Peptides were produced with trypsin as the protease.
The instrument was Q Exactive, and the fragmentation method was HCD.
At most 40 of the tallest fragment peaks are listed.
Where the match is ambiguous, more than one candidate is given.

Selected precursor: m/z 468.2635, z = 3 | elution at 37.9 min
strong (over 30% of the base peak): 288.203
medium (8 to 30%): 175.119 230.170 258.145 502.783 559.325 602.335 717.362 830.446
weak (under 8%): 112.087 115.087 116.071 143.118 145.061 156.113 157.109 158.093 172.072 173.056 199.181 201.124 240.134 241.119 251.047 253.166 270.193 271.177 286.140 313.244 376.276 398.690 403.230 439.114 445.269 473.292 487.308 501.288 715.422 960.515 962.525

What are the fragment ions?
175.119 (y1+) | 288.203 (y2+) | 403.230 (y3+) | 445.269 (y5++) | 502.783 (y6++) | 559.325 (y7++) | 173.056 (b2+) | 286.140 (b3+) | 157.109 (y1-H2O+) | 158.093 (y1-NH3+) | 270.193 (y2-H2O+) | 271.177 (y2-NH3+) | 145.061 (a2+) | 258.145 (a3+) | 473.292 (int DK[TMT6plex]) | 487.308 (int K[TMT6plex]E) | 602.335 (int DK[TMT6plex]E) | 715.422 (int IDK[TMT6plex]E) | 717.362 (int DK[TMT6plex]ED) | 112.087 (imm R-NH3) | 230.170 (whole tag)

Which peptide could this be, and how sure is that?
DGIIDK[TMT6plex]EDLR (prob. 0.99)

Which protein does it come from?
Myosin regulatory light chain 11 (Myl11, P97457), residues 42 to 51 (not unique: other genes encoding it, 1).

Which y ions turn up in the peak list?
y1, y2, y3, y5, y6 and y7.

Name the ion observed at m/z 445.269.
The m/z 445.269 peak is y5++, meaning the last 5 residues (KEDLR), charge 2+.